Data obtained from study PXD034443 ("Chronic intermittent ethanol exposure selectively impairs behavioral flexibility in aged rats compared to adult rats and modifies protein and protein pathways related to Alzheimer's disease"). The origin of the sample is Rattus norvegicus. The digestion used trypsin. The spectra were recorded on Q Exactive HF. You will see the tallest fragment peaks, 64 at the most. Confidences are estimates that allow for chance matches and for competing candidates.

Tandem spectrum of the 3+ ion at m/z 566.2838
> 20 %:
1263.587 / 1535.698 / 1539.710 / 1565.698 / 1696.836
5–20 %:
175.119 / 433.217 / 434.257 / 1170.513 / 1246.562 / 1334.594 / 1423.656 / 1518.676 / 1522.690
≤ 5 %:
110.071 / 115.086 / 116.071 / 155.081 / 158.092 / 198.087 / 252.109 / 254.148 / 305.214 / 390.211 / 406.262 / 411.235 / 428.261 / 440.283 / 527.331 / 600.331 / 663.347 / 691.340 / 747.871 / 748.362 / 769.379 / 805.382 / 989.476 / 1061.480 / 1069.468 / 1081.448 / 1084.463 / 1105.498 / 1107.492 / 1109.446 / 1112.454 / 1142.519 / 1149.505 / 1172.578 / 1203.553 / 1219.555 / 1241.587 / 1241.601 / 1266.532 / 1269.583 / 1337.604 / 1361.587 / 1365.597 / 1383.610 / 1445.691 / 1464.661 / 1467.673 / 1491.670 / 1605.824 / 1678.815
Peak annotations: none made
Best candidate: not identified
Precursor neutral mass: 1695.830 Da